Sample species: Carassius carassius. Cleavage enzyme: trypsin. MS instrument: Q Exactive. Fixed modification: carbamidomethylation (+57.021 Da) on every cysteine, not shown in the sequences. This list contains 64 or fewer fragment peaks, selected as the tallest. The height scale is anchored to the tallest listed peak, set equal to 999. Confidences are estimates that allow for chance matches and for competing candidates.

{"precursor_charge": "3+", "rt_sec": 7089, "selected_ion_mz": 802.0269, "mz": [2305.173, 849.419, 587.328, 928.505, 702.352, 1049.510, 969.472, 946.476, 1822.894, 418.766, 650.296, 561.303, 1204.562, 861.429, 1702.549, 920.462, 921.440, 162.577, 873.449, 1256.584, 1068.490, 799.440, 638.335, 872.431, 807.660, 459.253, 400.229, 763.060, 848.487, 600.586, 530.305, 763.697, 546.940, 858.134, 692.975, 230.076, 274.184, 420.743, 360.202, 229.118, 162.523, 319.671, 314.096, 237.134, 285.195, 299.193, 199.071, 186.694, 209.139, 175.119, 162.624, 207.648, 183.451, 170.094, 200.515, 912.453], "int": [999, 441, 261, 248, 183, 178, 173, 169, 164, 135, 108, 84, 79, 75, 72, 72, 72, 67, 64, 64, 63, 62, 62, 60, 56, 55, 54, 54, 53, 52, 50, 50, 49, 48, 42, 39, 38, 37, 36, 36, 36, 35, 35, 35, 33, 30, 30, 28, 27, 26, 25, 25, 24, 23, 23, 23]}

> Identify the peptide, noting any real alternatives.
  GLS[+79.9663]EDTTDQSLKEAFDGAVNAR - 0.95

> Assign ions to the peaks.
175.119 -> y1; 360.202 -> y3; 530.305 -> y5; 587.328 -> y6; 702.352 -> y7; 849.419 -> y8; 920.462 -> y9; 1049.510 -> y10; 861.429 -> y16++; 1822.894 -> y17; 969.472 -> y18++; 1068.490 -> y20-H3PO4++

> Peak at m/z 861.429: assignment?
Identity of m/z 861.429: y16++ - the last 16 residues (TDQSLKEAFDGAVNAR), charge 2+.

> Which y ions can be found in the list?
y1, y3, y5, y6, y7, y8, y9, y10, y16, y17 and y18.